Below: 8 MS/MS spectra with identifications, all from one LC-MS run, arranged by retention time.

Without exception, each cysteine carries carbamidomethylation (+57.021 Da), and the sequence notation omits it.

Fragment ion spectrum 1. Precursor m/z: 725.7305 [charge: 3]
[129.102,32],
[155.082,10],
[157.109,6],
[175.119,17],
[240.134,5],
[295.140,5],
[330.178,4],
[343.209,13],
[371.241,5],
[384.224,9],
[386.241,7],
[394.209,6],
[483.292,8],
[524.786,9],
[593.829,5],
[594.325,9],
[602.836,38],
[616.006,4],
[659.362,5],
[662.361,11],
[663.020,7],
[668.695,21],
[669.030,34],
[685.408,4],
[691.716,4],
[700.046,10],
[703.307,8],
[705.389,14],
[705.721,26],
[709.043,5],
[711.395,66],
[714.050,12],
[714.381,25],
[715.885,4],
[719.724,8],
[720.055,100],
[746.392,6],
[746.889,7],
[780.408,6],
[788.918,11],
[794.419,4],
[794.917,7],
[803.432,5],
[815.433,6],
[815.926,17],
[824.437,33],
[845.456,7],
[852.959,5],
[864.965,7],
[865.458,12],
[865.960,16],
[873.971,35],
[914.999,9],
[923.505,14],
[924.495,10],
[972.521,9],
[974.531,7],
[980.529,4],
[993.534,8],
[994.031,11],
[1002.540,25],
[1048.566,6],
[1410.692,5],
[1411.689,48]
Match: [Carbamyl]-KGTVVAEKDRPHEGTRPVR
P(correct): 98%
Lower-ranked matches: none
Modified residues: carbamylation on the N-terminus
Molecular formula: C91H155N33O29
Calculated mass: 2174.1668 Da
Residues whose order the peaks leave open: G2-T3, E7-D9, P11-E13, G14-R16, P17-V18
Ions assigned:
ion	m/z
y(1)-H2O	157.11
y(1)	175.12
b(3)	330.18
y(6)++	343.21
y(3)	371.24
y(9)++	524.79
y(10)-H2O++	593.83
y(10)-NH3++	594.33
y(10)++	602.84
y(16)+++	616.01
y(18)+++	668.70
y(18)+++ iso1	669.03
y(6)	685.41
y(12)-NH3++	715.89
parent-H2O+++	719.72
parent-NH3+++	720.06
y(13)-NH3++	780.41
y(13)++	788.92
y(14)-H2O++	815.43
b(15)-H2O++	815.93
y(14)++	824.44
y(15)-H2O++	864.97
y(15)-NH3++	865.46
y(15)-NH3++ iso1	865.96
y(15)++	873.97
y(16)-NH3++	915.00
y(16)++	923.51
y(18)-H2O++	993.53
y(18)-NH3++	994.03
y(18)++	1002.54
y(9)	1048.57

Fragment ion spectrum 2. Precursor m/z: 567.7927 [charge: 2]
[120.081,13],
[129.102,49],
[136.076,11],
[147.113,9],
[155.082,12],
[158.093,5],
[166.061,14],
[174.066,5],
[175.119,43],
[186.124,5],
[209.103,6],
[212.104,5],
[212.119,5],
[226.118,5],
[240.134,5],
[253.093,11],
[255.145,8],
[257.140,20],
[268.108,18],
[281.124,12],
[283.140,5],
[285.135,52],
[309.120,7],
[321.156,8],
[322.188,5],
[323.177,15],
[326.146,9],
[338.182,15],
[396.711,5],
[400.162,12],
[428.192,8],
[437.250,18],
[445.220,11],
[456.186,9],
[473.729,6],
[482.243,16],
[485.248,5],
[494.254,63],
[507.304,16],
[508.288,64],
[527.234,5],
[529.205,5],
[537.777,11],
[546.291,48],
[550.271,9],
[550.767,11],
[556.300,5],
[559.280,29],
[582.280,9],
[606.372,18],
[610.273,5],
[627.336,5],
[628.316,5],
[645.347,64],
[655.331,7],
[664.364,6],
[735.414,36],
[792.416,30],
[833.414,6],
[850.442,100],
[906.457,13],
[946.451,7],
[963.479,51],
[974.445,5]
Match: FHDEVGKFR
P(correct): 99%
Lower-ranked matches: none
Modified residues: none
Molecular formula: C52H75N15O14
Calculated mass: 1133.5618 Da
Residues whose order the peaks leave open: G6-K7
Ions assigned:
ion	m/z
imm F	120.08
y(1)-NH3	158.09
y(1)	175.12
a(2)	257.14
b(2)	285.14
y(2)	322.19
b(3)	400.16
y(8)-H2O++	485.25
y(8)++	494.25
y(4)	507.30
b(4)	529.21
parent-NH3++	559.28
y(5)	606.37
y(6)	735.41
y(7)-NH3	833.41
y(7)	850.44

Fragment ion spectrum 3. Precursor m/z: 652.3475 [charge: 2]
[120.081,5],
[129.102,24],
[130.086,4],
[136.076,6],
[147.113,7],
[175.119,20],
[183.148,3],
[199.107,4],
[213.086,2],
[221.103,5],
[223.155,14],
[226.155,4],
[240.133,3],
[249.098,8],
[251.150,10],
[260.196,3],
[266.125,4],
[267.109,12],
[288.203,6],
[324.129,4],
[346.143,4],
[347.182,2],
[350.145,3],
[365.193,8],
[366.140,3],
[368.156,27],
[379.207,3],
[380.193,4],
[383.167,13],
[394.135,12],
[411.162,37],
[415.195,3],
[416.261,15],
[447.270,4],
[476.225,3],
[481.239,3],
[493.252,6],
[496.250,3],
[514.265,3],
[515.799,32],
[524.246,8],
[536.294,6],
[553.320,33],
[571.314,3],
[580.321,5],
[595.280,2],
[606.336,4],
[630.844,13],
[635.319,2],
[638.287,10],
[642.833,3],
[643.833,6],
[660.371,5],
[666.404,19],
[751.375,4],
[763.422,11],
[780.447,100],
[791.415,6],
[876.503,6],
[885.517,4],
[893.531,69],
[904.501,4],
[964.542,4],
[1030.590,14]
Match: [Carbamyl]-TEHINIHQLR
P(correct): 99%
Lower-ranked matches: none
Modified residues: carbamylation on the N-terminus
Molecular formula: C55H90N20O17
Calculated mass: 1302.6793 Da
Residues whose order the peaks leave open: none
Ions assigned:
ion	m/z
y(1)	175.12
internal HI-CO	223.16
internal EH-H2O	249.10
internal HI	251.15
internal HQ	266.13
internal EH	267.11
y(2)	288.20
internal HIN	365.19
internal IHQ	379.21
internal EHI	380.19
a(3)	383.17
b(3)	411.16
y(3)	416.26
y(7)++	447.27
internal NIHQ	493.25
a(4)	496.25
y(8)++	515.80
b(4)	524.25
y(4)-NH3	536.29
y(4)	553.32
y(9)-H2O++	571.31
y(9)++	580.32
b(5)	638.29
parent-NH3++	643.83
y(5)	666.40
b(6)	751.38
y(6)-NH3	763.42
y(6)	780.45
y(7)-NH3	876.50
y(7)	893.53
y(8)	1030.59

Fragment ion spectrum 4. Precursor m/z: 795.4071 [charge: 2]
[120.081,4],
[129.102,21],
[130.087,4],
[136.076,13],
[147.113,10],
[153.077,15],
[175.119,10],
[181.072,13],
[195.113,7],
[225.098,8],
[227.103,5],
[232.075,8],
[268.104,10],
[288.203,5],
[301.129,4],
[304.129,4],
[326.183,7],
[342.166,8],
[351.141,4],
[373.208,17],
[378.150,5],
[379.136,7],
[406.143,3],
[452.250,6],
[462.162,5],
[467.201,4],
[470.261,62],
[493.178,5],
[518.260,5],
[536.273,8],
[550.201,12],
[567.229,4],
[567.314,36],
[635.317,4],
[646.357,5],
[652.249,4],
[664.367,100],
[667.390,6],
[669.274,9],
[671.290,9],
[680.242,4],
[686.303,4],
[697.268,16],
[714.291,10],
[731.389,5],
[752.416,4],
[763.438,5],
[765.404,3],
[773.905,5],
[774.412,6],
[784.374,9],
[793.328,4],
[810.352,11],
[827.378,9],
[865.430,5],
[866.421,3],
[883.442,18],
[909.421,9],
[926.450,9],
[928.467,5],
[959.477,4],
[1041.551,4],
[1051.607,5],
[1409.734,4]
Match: [Carbamyl]-HSQNGFIVPPPPEK
P(correct): 99%
Lower-ranked matches: none
Modified residues: carbamylation on the N-terminus
Molecular formula: C72H108N20O21
Calculated mass: 1588.7998 Da
Residues whose order the peaks leave open: Q3-G5, P12-E13
Ions assigned:
ion	m/z
imm F	120.08
y(1)-H2O	129.10
y(1)-NH3	130.09
y(1)	147.11
a(1)	153.08
b(1)	181.07
internal PP	195.11
internal PE	227.10
b(2)	268.10
y(3)	373.21
b(3)-H2O	378.15
b(3)-NH3	379.14
y(4)-H2O	452.25
y(4)	470.26
b(4)-NH3	493.18
internal PPPPE	518.26
b(5)-NH3	550.20
b(5)	567.23
y(5)	567.31
y(6)-H2O	646.36
y(6)	664.37
a(6)	686.30
b(6)-NH3	697.27
b(6)	714.29
y(7)	763.44
b(7)-NH3	810.35
b(7)	827.38
b(8)-NH3	909.42
b(8)	926.45
y(13)	1409.73

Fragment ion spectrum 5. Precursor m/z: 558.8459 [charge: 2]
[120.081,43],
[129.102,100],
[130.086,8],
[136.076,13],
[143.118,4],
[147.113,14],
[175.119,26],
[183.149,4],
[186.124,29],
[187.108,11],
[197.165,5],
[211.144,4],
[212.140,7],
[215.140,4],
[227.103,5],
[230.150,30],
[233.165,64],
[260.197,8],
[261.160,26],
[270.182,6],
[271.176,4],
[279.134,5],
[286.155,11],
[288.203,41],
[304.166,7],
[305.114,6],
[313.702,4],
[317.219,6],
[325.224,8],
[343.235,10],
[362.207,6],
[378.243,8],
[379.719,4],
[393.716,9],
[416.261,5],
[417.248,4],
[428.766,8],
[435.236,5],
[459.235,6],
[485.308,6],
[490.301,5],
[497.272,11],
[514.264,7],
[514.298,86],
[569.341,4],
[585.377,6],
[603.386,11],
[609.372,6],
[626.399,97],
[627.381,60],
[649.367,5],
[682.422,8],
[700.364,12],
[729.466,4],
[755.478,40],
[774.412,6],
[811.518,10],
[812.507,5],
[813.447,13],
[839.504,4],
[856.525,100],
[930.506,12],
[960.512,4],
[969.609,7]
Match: FLTKLPEIR
P(correct): 99%
Lower-ranked matches: none
Modified residues: none
Molecular formula: C53H89N13O13
Calculated mass: 1115.6703 Da
Residues whose order the peaks leave open: none
Ions assigned:
ion	m/z
imm F	120.08
y(1)	175.12
internal LP-CO	183.15
internal LP	211.14
internal TK-H2O	212.14
internal LT	215.14
internal PE	227.10
internal TK	230.15
a(2)	233.17
b(2)	261.16
y(2)-NH3	271.18
y(2)	288.20
internal LTK-H2O	325.22
internal LTK	343.24
b(3)	362.21
y(6)++	378.24
y(3)	417.25
y(7)++	428.77
y(8)++	485.31
b(4)	490.30
y(4)-NH3	497.27
y(4)	514.30
b(5)-H2O	585.38
b(5)	603.39
y(5)-H2O	609.37
y(5)	627.38
b(6)-H2O	682.42
y(6)	755.48
y(7)-NH3	839.50
y(7)	856.53
y(8)	969.61

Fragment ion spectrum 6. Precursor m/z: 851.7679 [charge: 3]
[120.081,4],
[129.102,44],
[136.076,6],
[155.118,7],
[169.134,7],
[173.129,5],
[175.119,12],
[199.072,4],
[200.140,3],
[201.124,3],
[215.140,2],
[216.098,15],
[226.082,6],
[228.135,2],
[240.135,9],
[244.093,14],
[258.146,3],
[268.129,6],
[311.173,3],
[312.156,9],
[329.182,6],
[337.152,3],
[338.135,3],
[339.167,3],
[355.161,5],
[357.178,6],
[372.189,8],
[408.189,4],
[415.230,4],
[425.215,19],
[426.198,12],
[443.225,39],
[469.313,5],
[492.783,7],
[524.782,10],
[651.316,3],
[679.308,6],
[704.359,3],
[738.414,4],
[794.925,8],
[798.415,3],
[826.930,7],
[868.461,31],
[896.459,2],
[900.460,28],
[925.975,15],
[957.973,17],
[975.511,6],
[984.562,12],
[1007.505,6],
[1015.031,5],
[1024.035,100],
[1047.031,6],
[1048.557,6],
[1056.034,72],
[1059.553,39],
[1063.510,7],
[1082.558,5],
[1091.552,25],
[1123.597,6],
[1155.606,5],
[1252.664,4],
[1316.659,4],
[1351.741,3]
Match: NEKAPVDFGYVGIDSILEQM[Oxidation]RR
P(correct): 90%
Lower-ranked matches: none
Modified residues: oxidation on M20
Molecular formula: C111H177N31O36S
Calculated mass: 2552.2693 Da
Residues whose order the peaks leave open: N1-E2, Y10-D14, S15-R21
Ions assigned:
ion	m/z
imm F	120.08
imm Y	136.08
internal SI-CO	173.13
y(1)	175.12
internal KA	200.14
internal SI	201.12
a(2)	216.10
b(2)-H2O	226.08
internal EK-H2O	240.14
b(2)	244.09
internal EK	258.15
b(6)-H2O++	311.17
internal PVD	312.16
internal EKA	329.18
b(3)-NH3	355.16
b(3)	372.19
a(4)	415.23
b(4)-H2O	425.22
b(4)-NH3	426.20
b(4)	443.23
y(8)-CH4SO++	492.78
y(8)++	524.78
internal PVDFGY	679.31
y(14)-CH4SO++	794.93
y(13)++	798.42
y(14)++	826.93
y(15)-CH4SO++	868.46
y(15)++	900.46
y(16)-CH4SO++	925.98
y(16)++	957.97
y(17)-CH4SO++	975.51
y(8)-CH4SO	984.56
y(17)++	1007.51
y(18)-CH4SO++	1024.04
y(18)-H2O++	1047.03
y(8)	1048.56
y(18)++	1056.03
y(19)-CH4SO++	1059.55
y(19)++	1091.55
y(20)-CH4SO++	1123.60
y(20)++	1155.61
y(11)-NH3	1316.66

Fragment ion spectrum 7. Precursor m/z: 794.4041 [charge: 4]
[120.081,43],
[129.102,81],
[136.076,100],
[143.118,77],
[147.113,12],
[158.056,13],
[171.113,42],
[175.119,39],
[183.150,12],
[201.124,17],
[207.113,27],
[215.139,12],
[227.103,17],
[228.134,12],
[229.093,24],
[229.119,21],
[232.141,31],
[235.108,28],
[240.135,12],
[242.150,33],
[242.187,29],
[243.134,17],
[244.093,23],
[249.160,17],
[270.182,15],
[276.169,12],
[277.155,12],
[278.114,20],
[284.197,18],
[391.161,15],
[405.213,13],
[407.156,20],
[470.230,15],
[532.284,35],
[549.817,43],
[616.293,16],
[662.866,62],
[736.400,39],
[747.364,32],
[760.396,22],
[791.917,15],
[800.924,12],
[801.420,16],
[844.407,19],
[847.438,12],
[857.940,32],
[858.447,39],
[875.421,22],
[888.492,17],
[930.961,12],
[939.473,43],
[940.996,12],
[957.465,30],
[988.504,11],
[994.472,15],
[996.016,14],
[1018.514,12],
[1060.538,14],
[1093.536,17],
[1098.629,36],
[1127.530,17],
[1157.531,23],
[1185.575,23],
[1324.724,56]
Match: [Acetyl]-NALKQETEVELYNEFPEPIKLDKNDR
P(correct): 90%
Lower-ranked matches: none
Modified residues: acetylation on the N-terminus
Molecular formula: C140H220N36O48
Calculated mass: 3173.5881 Da
Residues whose order the peaks leave open: N1-V9, P16-E17, P18-I19, L21-D22, K23-D25
Ions assigned:
ion	m/z
imm F	120.08
imm Y	136.08
y(1)	175.12
internal EV-CO	201.12
internal EL-CO	215.14
internal PE	227.10
internal EV	229.12
internal LK	242.19
internal EL	243.13
internal NE	244.09
internal LY-CO	249.16
internal LY	277.16
internal YN	278.11
internal NEF	391.16
b(7)-H2O++	405.21
internal YNE	407.16
b(8)-NH3++	470.23
y(4)	532.28
y(9)++	549.82
y(11)++	662.87
y(12)++	736.40
y(6)	760.40
y(13)-H2O++	791.92
y(13)++	800.92
y(13)++ iso1	801.42
y(14)++	857.94
y(14)++ iso1	858.45
y(7)	888.49
y(15)-NH3++	930.96
y(15)++	939.47
y(16)++	996.02
y(17)++	1060.54
y(9)	1098.63
y(11)	1324.72

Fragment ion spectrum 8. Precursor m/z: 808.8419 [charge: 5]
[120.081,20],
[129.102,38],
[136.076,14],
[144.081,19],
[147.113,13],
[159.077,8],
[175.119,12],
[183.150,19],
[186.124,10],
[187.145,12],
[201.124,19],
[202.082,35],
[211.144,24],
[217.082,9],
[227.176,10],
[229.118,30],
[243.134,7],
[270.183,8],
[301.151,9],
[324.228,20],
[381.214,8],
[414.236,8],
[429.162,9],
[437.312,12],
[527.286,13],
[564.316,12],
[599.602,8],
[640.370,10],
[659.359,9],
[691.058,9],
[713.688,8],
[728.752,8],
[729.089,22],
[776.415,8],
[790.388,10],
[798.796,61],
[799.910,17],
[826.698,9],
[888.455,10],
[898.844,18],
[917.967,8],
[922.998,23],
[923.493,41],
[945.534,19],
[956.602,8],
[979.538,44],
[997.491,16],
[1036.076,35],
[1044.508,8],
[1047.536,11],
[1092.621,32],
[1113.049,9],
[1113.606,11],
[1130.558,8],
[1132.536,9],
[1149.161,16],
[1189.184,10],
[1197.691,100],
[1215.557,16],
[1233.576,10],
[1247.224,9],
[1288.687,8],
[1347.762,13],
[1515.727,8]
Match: VELNALM[Oxidation]TDETISNVPILILGNKIDRTDAISEEKLR
P(correct): 99%
Lower-ranked matches: none
Modified residues: oxidation on M7
Molecular formula: C174H299N47O60S
Calculated mass: 4039.1511 Da
Residues whose order the peaks leave open: V1-E2, L3-A5, M7-T8, D9-E10, S13-N14, G21-D25, R26-D28, A29-I30, S31-L35
Ions assigned:
ion	m/z
y(1)	175.12
internal PI-CO	183.15
a(2)	201.12
internal SN	202.08
internal PI	211.14
internal TD	217.08
internal IL	227.18
b(2)	229.12
internal EL	243.13
internal SNV	301.15
internal PIL	324.23
y(6)++	381.21
internal ISNV	414.24
internal PILI	437.31
b(5)	527.29
b(6)	640.37
y(11)++	659.36
y(18)+++	691.06
y(19)+++	728.75
y(21)+++	798.80
b(8)	888.46
y(24)+++	898.84
y(16)++	923.00
y(16)++ iso1	923.49
y(8)	945.53
y(17)++	979.54
y(18)++	1036.08
y(19)++	1092.62
b(10)	1132.54
y(20)++	1149.16
y(21)-NH3++	1189.18
y(21)++	1197.69
b(11)-H2O	1215.56
b(11)	1233.58
y(22)++	1247.22
y(24)++	1347.76

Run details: Biological source: Homo sapiens. Sample details: clinical group: histologically normal; time: adult; material: natural killer cells; extract: basic reversed-phase peptide fractionation; method: basic reversed-phase fractionation, LTQ Orbitrap Elite; fraction: 14. Digestion was done with trypsin. Fragmentation was done with HCD.